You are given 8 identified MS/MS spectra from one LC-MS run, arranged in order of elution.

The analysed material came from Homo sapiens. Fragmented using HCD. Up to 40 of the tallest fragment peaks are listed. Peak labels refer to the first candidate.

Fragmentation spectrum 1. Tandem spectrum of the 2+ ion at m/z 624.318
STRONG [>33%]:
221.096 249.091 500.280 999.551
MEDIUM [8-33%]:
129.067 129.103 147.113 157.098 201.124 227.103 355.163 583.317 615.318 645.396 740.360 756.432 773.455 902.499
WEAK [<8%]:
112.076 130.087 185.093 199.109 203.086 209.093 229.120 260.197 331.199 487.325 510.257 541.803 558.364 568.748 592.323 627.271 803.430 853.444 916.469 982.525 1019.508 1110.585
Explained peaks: 129.103: y(1)-H2O; 130.087: y(1)-NH3; 147.113: y(1); 185.093: b(2)-CH4SO; 199.109: int TP; 209.093: int PE-H2O; 221.096: a(2); 227.103: int PE; 249.091: b(2); 260.197: y(2); 355.163: int PEQ; 487.325: y(4); 500.280: y(9)++; 541.803: y(10)-H2O++; 558.364: y(5); 592.323: p-CH4SO++; 615.318: p-H2O++; 627.271: int PEQSAN; 645.396: y(6); 756.432: y(7)-NH3; 773.455: y(7); 902.499: y(8); 982.525: y(9)-NH3; 999.551: y(9)
Match: M(ox)TPEQSANLLK
Confidence: near certain, 99%
Alternatives: none

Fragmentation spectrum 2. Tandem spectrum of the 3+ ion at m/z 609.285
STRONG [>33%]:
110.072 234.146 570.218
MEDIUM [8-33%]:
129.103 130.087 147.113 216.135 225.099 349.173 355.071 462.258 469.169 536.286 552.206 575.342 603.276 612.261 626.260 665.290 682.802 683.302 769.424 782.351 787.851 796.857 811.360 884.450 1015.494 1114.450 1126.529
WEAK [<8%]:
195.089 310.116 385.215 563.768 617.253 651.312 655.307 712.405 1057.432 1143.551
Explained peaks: 110.072: imm. H; 129.103: y(1)-H2O; 130.087: y(1)-NH3; 147.113: y(1); 195.089: int GH; 216.135: y(2)-H2O; 225.099: b(2); 234.146: y(2); 310.116: int DGH; 349.173: y(3); 385.215: y(7)++; 462.258: y(4); 469.169: b(4); 552.206: b(5)-H2O; 563.768: y(10)-NH3++; 570.218: b(5); 575.342: y(5); 617.253: b(11)-H2O++; 626.260: b(11)++; 655.307: a(6); 665.290: b(6)-H2O; 682.802: b(12)++; 683.302: b(6); 712.405: y(6); 769.424: y(7); 787.851: b(14)-H2O++; 796.857: b(14)++; 811.360: b(7); 884.450: y(8); 1015.494: y(9); 1057.432: b(9); 1114.450: b(10); 1126.529: y(10)-NH3; 1143.551: y(10)
Match: HSEDTLQMDGHILDSK
Confidence: near certain, 99%
Alternatives: none

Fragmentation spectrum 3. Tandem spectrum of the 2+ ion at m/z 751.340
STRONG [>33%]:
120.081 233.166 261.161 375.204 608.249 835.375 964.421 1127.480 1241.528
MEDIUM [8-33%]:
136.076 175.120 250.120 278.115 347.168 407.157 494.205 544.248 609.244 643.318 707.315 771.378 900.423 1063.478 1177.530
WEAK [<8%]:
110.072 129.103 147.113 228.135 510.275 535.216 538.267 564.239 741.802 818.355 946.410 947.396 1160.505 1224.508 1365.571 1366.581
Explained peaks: 120.081: imm. F; 136.076: imm. Y; 175.120: y(1); 228.135: int IN; 233.166: a(2); 250.120: int NY-CO; 261.161: b(2); 278.115: int NY; 347.168: y(3); 375.204: b(3); 407.157: int NYE; 494.205: y(4); 510.275: a(4); 535.216: int NYEQ; 538.267: b(4); 544.248: y(5)-CH4SO; 564.239: y(9)++; 608.249: y(5); 643.318: y(6)-CH4SO; 707.315: y(6); 771.378: y(7)-CH4SO; 818.355: y(7)-NH3; 835.375: y(7); 900.423: y(8)-CH4SO; 946.410: y(8)-H2O; 947.396: y(8)-NH3; 964.421: y(8); 1063.478: y(9)-CH4SO; 1127.480: y(9); 1177.530: y(10)-CH4SO; 1224.508: y(10)-NH3; 1241.528: y(10)
Match: FINYEQVNM(ox)GDR
Confidence: near certain, 99%
Alternatives: none

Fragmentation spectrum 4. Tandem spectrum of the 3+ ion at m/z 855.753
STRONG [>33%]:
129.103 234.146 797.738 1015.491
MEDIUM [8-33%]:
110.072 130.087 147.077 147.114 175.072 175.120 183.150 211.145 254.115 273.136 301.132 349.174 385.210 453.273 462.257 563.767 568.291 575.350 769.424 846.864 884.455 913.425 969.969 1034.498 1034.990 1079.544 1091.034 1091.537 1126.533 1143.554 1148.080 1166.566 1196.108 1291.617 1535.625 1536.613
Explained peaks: 110.072: imm. H; 129.103: y(1)-H2O; 130.087: y(1)-NH3; 147.077: a(2); 147.114: y(1); 175.072: b(2); 183.150: int PI-CO; 211.145: int PI; 234.146: y(2); 254.115: b(3)-H2O; 349.174: y(3); 385.210: b(4); 453.273: int PILE; 462.257: y(4); 563.767: y(10)-NH3++; 769.424: y(7); 797.738: y(21)+++; 884.455: y(8); 913.425: y(16)++; 969.969: y(17)++; 1015.491: y(9); 1034.498: y(18)++; 1091.034: y(19)++; 1091.537: y(19)++ iso1; 1126.533: y(10)-NH3; 1143.554: y(10); 1166.566: b(21)++; 1196.108: y(21)++; 1291.617: b(12)-H2O
Match: SSPILELHSEDTLQMDGHILDSK
Confidence: near certain, 99%
Alternatives: none

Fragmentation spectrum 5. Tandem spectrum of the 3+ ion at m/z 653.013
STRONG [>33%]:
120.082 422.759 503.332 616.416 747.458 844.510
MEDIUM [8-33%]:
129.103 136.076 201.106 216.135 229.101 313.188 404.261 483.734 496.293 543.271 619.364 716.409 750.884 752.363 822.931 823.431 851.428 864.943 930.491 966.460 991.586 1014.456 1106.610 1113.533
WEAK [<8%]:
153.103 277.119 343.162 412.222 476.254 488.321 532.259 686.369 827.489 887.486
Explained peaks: 120.082: imm. F; 129.103: y(1)-H2O; 136.076: imm. Y; 201.106: int PM-CO; 216.135: int SK; 229.101: int PM; 277.119: int FE; 313.188: b(3); 404.261: y(3); 422.759: y(7)++; 476.254: b(4); 483.734: b(8)++; 496.293: y(8)++; 503.332: y(4); 616.416: y(5); 747.458: y(6); 752.363: b(6); 822.931: y(13)++; 823.431: y(13)++ iso1; 827.489: y(7)-NH3; 844.510: y(7); 851.428: b(7); 930.491: y(15)++; 966.460: b(8); 991.586: y(8); 1106.610: y(9); 1113.533: b(9)
Match: PSKYFEVDFPMIVTRK
Confidence: near certain, 99%
Alternatives: none

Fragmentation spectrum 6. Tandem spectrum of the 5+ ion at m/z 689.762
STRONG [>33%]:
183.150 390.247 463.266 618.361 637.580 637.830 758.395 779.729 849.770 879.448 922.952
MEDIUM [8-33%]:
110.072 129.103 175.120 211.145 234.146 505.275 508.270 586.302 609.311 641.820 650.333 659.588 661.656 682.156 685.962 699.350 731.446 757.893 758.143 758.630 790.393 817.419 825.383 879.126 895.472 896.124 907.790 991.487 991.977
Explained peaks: 110.072: imm. H; 175.120: y(1); 183.150: int PL-CO; 211.145: int PL; 390.247: y(3); 463.266: y(8)++; 505.275: y(4); 586.302: y(10)++; 618.361: y(5); 641.820: y(11)-NH3++; 650.333: y(11)++; 731.446: y(6); 779.729: y(20)+++; 817.419: y(21)+++; 849.770: y(22)+++; 907.790: y(24)+++; 922.952: y(16)++; 991.487: y(17)++
Match: KC(cam)KPPLSSPILELHSEDTLQMDGHILDSKR
Confidence: very likely, 90%
Alternatives: none

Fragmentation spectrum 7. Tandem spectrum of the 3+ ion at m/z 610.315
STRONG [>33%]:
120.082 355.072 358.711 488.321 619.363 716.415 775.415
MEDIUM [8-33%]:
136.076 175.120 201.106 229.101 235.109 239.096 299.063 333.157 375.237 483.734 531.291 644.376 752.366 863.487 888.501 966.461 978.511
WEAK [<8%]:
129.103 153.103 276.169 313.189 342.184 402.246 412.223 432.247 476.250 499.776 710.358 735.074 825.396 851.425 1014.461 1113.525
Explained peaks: 120.082: imm. F; 136.076: imm. Y; 175.120: y(1); 201.106: int PM-CO; 229.101: int PM; 276.169: y(2); 313.189: b(3); 342.184: int PMI; 358.711: y(6)++; 375.237: y(3); 432.247: y(7)++; 476.250: b(4); 483.734: b(8)++; 488.321: y(4); 619.363: y(5); 716.415: y(6); 752.366: b(6); 851.425: b(7); 863.487: y(7); 966.461: b(8); 978.511: y(8); 1113.525: b(9)
Match: PSKYFEVDFPMIVTR
Confidence: near certain, 99%
Alternatives: none

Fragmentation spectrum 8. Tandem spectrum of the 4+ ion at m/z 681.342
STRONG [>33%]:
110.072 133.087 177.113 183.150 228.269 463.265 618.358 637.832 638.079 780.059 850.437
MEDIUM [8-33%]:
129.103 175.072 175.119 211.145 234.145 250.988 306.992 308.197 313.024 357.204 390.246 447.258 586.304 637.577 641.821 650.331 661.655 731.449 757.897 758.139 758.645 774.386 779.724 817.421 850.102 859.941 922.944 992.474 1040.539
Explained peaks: 110.072: imm. H; 175.072: b(2); 175.119: y(1); 390.246: y(3); 463.265: y(8)++; 586.304: y(10)++; 618.358: y(5); 637.577: y(22)++++; 637.832: y(22)++++ iso1; 638.079: y(22)++++ iso2; 641.821: y(11)-NH3++; 650.331: y(11)++; 731.449: y(6); 779.724: y(20)+++; 780.059: y(20)+++ iso1; 817.421: y(21)+++; 922.944: y(16)++; 1040.539: y(9)
Match: SSPILELHSEDTLQMDGHILDSKR as its M+1 isotope
Confidence: very likely, 90%
Alternatives: none